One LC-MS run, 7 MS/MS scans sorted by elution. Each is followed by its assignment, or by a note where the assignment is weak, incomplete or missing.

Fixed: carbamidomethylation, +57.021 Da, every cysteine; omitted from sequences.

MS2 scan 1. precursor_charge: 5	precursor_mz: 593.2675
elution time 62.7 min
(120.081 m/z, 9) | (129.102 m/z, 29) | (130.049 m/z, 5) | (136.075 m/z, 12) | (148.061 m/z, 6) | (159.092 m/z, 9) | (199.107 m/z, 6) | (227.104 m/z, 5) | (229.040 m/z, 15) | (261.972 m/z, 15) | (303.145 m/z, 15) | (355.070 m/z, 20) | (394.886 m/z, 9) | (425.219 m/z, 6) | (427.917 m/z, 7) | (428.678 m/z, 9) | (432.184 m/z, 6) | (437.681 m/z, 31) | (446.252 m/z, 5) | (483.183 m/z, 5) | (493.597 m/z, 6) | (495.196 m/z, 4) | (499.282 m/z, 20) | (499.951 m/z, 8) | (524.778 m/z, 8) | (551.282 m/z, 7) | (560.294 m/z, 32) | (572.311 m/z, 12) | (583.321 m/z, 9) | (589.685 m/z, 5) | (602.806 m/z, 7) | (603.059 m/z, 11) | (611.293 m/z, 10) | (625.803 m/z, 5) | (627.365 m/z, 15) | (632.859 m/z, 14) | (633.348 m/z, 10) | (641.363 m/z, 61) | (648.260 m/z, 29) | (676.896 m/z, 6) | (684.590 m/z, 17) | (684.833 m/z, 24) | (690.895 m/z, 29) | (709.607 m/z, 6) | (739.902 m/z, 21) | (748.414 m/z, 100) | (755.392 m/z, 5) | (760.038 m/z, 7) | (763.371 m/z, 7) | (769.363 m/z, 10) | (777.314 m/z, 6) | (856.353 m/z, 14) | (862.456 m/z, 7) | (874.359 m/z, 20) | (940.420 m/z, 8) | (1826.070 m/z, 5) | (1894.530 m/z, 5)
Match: KEIRTQYEAMASSNM[+15.9949]HEAEEWYRS
Posterior probability: 0.50
Other contenders: KEIRTQYEAM[+15.9949]ASSNMHEAEEWYRS - 0.35
These differ only in where the modification sits.
Fragment annotation for the first candidate:
| m/z | ion |
|---|---|
| 136.08 | imm Y |
| 159.09 | imm W |
| 425.22 | y3 |
| 524.78 | b8 2+ |
| 551.28 | b9-H2O 2+ |
| 560.29 | b9 2+ |
| 611.29 | y4 |
| 625.80 | b10 2+ |
| 940.42 | y7 |

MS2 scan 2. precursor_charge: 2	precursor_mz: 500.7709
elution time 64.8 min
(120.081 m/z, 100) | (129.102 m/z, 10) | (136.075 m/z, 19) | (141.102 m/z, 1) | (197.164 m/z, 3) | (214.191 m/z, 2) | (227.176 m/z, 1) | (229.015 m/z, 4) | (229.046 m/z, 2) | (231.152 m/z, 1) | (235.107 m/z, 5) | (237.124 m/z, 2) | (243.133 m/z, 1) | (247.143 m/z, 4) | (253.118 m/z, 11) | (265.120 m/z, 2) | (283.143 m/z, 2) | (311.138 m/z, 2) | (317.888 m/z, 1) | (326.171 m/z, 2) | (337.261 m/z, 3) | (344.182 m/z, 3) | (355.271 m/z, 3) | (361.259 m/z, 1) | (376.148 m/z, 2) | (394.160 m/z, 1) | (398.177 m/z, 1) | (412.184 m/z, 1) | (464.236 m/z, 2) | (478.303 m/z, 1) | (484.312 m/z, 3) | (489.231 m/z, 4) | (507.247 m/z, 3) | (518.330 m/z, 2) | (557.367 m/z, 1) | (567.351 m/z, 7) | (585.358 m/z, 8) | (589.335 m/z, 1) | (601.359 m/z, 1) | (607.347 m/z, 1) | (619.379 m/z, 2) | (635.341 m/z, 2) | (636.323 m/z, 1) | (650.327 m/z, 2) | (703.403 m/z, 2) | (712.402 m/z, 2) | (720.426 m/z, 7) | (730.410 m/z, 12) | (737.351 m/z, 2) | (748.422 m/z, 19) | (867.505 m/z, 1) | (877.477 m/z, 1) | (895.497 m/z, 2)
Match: KLIETYFS
Posterior probability: 0.99
PTMs: none | Mass error: -0.5 ppm
Fragment annotation:
| m/z | ion |
|---|---|
| 120.08 | imm F |
| 136.08 | imm Y |
| 214.19 | a2 |
| 227.18 | int(LI) |
| 235.11 | y2-H2O |
| 237.12 | int(TY-CO) |
| 243.13 | int(IE) |
| 253.12 | y2 |
| 265.12 | int(TY) |
| 283.14 | int(YF-CO) |
| 311.14 | int(YF) |
| 326.17 | int(IET-H2O) |
| 337.26 | b3-H2O |
| 344.18 | int(IET) |
| 355.27 | b3 |
| 376.15 | int(ETY-H2O) |
| 394.16 | int(ETY) |
| 412.18 | int(TYF) |
| 484.31 | b4 |
| 507.25 | int(IETY) |
| 557.37 | a5 |
| 567.35 | b5-H2O |
| 585.36 | b5 |
| 720.43 | a6 |
| 730.41 | b6-H2O |
| 748.42 | b6 |
| 877.48 | b7-H2O |
| 895.50 | b7 |

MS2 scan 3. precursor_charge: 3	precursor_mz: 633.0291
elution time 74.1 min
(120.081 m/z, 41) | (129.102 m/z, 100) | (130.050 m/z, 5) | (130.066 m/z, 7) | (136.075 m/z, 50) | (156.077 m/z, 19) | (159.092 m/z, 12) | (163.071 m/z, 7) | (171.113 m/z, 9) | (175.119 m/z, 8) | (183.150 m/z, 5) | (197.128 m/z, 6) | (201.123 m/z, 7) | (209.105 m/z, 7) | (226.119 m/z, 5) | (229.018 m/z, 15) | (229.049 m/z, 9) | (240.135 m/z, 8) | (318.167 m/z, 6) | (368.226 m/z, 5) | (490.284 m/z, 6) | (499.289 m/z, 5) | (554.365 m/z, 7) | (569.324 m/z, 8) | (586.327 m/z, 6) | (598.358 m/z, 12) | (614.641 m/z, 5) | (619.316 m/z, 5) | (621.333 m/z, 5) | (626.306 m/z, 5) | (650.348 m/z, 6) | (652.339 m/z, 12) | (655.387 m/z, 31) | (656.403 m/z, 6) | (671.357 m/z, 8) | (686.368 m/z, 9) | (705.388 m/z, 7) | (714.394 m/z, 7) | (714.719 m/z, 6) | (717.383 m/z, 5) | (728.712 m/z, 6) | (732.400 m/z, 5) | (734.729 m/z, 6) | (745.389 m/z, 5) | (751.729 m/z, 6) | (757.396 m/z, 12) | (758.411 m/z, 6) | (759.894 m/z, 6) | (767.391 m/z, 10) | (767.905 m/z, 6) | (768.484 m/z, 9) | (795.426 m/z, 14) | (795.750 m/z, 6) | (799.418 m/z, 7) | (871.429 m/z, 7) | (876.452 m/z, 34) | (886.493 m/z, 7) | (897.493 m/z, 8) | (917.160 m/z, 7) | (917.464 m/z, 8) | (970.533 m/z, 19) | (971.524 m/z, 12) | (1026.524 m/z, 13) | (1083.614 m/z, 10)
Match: KEDLSIKISDLGGGVPLR
Posterior probability: 0.90
PTMs: none | Mass error: -1.3 ppm
Fragment annotation:
| m/z | ion |
|---|---|
| 175.12 | y1 |
| 240.14 | b2-H2O |
| 368.23 | y3-NH3 |
| 499.29 | b9-NH3 2+ |
| 598.36 | y6 |
| 655.39 | y7 |
| 686.37 | b6 |
| 768.48 | y8 |
| 970.53 | y10 |
| 1083.61 | y11 |

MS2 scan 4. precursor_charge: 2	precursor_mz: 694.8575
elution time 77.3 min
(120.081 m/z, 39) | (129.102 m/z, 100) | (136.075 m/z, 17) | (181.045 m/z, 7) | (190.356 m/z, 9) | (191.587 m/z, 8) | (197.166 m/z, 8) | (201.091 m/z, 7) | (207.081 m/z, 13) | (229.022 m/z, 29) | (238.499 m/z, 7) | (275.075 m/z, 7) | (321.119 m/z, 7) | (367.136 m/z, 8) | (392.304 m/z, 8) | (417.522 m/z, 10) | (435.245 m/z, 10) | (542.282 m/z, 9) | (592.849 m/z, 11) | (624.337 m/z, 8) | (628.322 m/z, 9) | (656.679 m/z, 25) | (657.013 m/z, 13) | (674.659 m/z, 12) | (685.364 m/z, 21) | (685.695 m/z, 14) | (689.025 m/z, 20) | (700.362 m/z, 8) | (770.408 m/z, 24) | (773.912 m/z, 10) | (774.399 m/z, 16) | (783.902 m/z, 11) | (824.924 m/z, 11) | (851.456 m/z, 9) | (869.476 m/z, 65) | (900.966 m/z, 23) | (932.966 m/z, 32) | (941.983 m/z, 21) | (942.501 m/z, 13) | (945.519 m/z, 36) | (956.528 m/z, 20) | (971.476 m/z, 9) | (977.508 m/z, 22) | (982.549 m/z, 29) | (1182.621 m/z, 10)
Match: KIGEAEAAVIEAMG
Posterior probability: 0.90
PTMs: none | Mass error: -0.9 ppm
Fragment annotation:
| m/z | ion |
|---|---|
| 207.08 | y2 |
| 435.25 | b9 2+ |
| 628.32 | b6 |
| 770.41 | b8 |
| 851.46 | b9-H2O |
| 869.48 | b9 |
| 982.55 | b10 |
| 1182.62 | b12 |

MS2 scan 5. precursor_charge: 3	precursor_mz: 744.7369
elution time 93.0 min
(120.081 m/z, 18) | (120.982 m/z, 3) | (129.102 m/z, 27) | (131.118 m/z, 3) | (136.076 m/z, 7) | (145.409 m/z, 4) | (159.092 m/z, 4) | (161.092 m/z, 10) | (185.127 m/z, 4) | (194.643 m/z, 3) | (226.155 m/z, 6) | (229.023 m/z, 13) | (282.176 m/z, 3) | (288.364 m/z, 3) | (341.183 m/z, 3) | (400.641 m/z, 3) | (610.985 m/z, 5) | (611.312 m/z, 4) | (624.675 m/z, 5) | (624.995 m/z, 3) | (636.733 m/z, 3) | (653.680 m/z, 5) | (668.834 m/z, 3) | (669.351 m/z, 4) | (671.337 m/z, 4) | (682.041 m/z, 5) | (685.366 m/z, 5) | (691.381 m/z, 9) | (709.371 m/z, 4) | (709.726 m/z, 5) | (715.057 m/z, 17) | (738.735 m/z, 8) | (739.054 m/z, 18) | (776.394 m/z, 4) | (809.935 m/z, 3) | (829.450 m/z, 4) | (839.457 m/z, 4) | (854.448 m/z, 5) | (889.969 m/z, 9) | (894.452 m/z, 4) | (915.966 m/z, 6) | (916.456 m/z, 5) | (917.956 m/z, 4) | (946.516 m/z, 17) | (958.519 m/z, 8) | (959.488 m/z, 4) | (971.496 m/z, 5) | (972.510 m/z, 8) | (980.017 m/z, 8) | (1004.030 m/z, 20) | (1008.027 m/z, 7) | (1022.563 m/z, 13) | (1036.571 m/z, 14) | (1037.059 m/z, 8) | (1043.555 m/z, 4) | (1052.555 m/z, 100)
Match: KPDLTSALREIRAQYESLAA
Posterior probability: 0.90
PTMs: none | Mass error: -1.0 ppm
Fragment annotation:
| m/z | ion |
|---|---|
| 136.08 | imm Y |
| 161.09 | y2 |
| 185.13 | int(AL) |
| 226.16 | b2 |
| 341.18 | b3 |
| 738.74 | prec-H2O 3+ |
| 839.46 | y15 2+ |
| 889.97 | y16 2+ |
| 946.52 | y17 2+ |
| 980.02 | b17 2+ |
| 1004.03 | y18 2+ |
| 1036.57 | b18 2+ |
| 1043.56 | y19-H2O 2+ |
| 1052.56 | y19 2+ |

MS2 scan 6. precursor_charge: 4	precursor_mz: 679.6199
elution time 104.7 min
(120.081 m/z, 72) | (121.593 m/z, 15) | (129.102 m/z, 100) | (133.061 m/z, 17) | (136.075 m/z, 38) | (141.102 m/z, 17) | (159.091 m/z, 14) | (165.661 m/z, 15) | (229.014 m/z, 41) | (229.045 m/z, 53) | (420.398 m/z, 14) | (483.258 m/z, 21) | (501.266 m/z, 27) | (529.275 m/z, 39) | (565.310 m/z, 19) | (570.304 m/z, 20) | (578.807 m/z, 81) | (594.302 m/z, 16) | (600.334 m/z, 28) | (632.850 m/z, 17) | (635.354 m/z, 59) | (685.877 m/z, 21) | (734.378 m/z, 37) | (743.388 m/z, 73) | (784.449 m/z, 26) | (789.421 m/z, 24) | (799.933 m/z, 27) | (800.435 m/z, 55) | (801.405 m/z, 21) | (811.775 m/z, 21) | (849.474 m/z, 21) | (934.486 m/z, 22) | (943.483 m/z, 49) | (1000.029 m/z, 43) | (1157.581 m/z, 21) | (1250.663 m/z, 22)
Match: KKTAHSFEQVLTDITDAIKLDSGVV
Posterior probability: 0.90
PTMs: none | Mass error: +0.5 ppm
Fragment annotation:
| m/z | ion |
|---|---|
| 120.08 | imm F |
| 129.10 | b2 2+ |
| 529.28 | b9 2+ |
| 570.30 | b10-NH3 2+ |
| 578.81 | b10 2+ |
| 635.35 | b11 2+ |
| 685.88 | b12 2+ |
| 734.38 | b13-H2O 2+ |
| 743.39 | b13 2+ |
| 799.93 | b14 2+ |
| 800.44 | b7 |
| 934.49 | b17-H2O 2+ |
| 943.48 | b17 2+ |
| 1000.03 | b18 2+ |

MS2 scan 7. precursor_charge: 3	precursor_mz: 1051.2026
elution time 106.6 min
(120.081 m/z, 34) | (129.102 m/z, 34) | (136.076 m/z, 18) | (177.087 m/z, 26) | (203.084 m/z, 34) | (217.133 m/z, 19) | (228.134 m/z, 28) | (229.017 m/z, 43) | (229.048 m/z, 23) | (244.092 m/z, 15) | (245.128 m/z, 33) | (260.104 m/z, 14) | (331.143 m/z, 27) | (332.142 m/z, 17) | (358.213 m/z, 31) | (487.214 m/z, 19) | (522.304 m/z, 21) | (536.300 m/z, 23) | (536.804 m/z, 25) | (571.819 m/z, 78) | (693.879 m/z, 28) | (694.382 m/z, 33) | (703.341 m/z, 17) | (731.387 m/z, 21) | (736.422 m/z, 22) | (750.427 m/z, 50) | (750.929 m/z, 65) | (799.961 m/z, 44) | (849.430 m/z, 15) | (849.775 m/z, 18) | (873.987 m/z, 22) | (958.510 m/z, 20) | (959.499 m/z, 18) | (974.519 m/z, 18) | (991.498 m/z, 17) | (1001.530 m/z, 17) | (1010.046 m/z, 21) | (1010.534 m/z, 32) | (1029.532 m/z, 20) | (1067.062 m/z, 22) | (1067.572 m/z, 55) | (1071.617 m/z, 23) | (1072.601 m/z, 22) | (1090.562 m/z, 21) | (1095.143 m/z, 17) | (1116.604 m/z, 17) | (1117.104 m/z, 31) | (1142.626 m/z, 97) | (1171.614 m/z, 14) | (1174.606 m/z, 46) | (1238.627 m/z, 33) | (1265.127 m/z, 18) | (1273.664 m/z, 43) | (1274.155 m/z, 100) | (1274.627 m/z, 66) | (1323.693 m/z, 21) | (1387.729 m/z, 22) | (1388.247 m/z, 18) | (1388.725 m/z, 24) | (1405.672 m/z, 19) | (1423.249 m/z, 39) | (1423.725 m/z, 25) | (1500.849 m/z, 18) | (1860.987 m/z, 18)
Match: KRVSMELGGLAPFIVFDSANVDQAVAGAMAS
Posterior probability: 0.90
PTMs: none | Mass error: +0.6 ppm
Fragment annotation:
| m/z | ion |
|---|---|
| 120.08 | imm F |
| 177.09 | y2 |
| 228.13 | int(LGG) |
| 260.10 | int(GAM) |
| 331.14 | int(AGAM) |
| 358.21 | int(PFI) |
| 536.30 | b10 2+ |
| 536.80 | b10 2+ M+1 |
| 571.82 | b11 2+ |
| 693.88 | b13 2+ |
| 694.38 | b13 2+ M+1 |
| 731.39 | b6 |
| 750.43 | b14 2+ |
| 750.93 | b14 2+ M+1 |
| 799.96 | b15 2+ |
| 958.51 | b9 |
| 974.52 | b18 2+ |
| 1001.53 | b19-NH3 2+ |
| 1010.05 | b19 2+ |
| 1067.06 | b20 2+ |
| 1071.62 | b10 |
| 1116.60 | b21 2+ |
| 1117.10 | b21 2+ M+1 |
| 1142.63 | b11 |
| 1265.13 | b24-NH3 2+ |
| 1273.66 | b24 2+ |
| 1274.16 | b24 2+ M+1 |
| 1860.99 | b17 |

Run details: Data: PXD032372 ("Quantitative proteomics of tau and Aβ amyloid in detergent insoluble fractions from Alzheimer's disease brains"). Sample origin: Homo sapiens. Recorded for this sample: material: frontal cortex; clinical group: Alzheimer's disease. The protein sample was treated with Lys-N for digestion. Mass spectrometer: Orbitrap Eclipse. Fragmentation method: HCD.